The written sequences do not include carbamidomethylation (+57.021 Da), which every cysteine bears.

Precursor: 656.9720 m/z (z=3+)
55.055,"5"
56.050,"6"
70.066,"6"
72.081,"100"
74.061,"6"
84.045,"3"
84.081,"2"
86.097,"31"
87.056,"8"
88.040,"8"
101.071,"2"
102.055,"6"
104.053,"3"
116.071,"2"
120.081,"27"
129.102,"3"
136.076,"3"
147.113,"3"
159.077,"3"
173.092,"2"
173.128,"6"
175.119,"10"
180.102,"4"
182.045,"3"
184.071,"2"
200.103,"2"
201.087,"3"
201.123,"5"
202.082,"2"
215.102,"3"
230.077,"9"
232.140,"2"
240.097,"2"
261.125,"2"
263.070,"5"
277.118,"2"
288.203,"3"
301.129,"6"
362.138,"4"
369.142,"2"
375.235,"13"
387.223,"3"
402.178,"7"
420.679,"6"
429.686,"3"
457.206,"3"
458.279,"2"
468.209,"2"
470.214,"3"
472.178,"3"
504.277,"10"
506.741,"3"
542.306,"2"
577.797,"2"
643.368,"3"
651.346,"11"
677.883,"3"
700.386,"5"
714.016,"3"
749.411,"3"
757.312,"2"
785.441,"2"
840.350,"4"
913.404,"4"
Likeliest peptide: YHTPEETVVDM[+15.9949]FESLR
Assignment confidence: 0.99
Modifications: oxidation on M11
Chemical formula: C86H129N21O30S
Calculated mass: 1967.8935 Da
Explained intensity: 75%
Cleavages seen: 11 of 15
Neutral mass: 1967.894 Da
Explained peaks:
- immonium V, 72.081
- immonium L/I, 86.097
- immonium F, 120.081
- y3, 375.235
- y5, 651.346
- y4, 504.277
- y1, 175.119
- immonium D, 88.040
- b3, 402.178
- immonium P, 70.066
- b2, 301.129
- immonium E, 102.055
- internal TV-CO, 173.128
- immonium T, 74.061
- b7-H2O²⁺, 420.679
- internal TV, 201.123
- internal DM[+15.9949], 263.070
- y7, 913.404
- internal VDM[+15.9949], 362.138
- b7-H2O, 840.350
- internal VD, 215.102
- immonium Y, 136.076
- b7²⁺, 429.686
- y2, 288.203
- y7²⁺, 457.206
- b8-H2O²⁺, 470.214
- immonium E-H2O, 84.045
- immonium M, 104.053
- y8²⁺, 506.741
- b6, 757.312
- internal FE, 277.118

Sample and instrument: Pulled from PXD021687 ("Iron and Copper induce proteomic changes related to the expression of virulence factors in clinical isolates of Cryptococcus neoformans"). Taxon: Cryptococcus neoformans VNI. Sample details: strain: clinical isolate 2807 (VNI); material: cytoplasmic protein extract of yeast cells; medium: minimal medium. Cleavage enzyme: trypsin. Spectra from Q Exactive HF.